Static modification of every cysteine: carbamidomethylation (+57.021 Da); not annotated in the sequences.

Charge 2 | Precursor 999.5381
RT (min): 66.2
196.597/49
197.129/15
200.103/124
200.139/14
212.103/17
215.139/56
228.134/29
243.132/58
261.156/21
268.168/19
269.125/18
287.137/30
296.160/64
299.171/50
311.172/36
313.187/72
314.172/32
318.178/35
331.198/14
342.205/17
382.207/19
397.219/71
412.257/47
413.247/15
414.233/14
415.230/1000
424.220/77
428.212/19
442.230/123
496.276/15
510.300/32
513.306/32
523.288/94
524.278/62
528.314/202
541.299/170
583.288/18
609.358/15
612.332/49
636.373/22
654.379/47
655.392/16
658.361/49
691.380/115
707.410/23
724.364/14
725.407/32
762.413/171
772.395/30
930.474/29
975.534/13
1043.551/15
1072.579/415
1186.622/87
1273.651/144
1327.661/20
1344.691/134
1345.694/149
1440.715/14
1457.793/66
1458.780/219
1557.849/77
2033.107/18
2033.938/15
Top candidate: EIAQVLASNPNVAYLPGGGK
Certainty: 99%
Other contenders: none found
Theoretical neutral mass: 1997.0582 Da
Error: +1.7 ppm
Bonds covered: 15 of 19
Protein match: Prohibitin (SMACR_05532, A0A8S9A1Q8)
Location: 246-265
Fragment matches:
y5 415.230
y11 1072.579
y6 528.314
y8 762.413
b5 541.299
y14 13C 1345.694
y13 1273.651
y14 1344.691
internal AQ 200.103
b4 442.230
y7 691.380
b5-H2O 523.288
y12 1186.622
b4-H2O 424.220
internal IAQ 313.187
b3-H2O 296.160
b5-NH3 524.278
b2 243.132
a2 215.139
internal AQV 299.171
internal PNVAYL 658.361
internal IAQV 412.257
b6 654.379
internal PNV 311.172
y4 318.178
a5 513.306
b3 314.172
internal QV 228.134
b7-H2O 707.410
b6-H2O 636.373
y3 261.156
y14-NH3 1327.661
internal LPG 268.168
internal PNVA 382.207
internal PGGG 269.125
internal NP 212.103
a4 414.233
internal QV-CO 200.139
y10 975.534

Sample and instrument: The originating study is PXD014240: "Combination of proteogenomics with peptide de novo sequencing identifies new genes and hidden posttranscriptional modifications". The material is from Sordaria macrospora. The sample: strain: R19027 (wild type); genotype: wild type; genome: PRJNA391581; material: mycelium; time: 7 days; medium: BMM liquid medium; method: trypsin digestion, pH 8. Digestion: trypsin.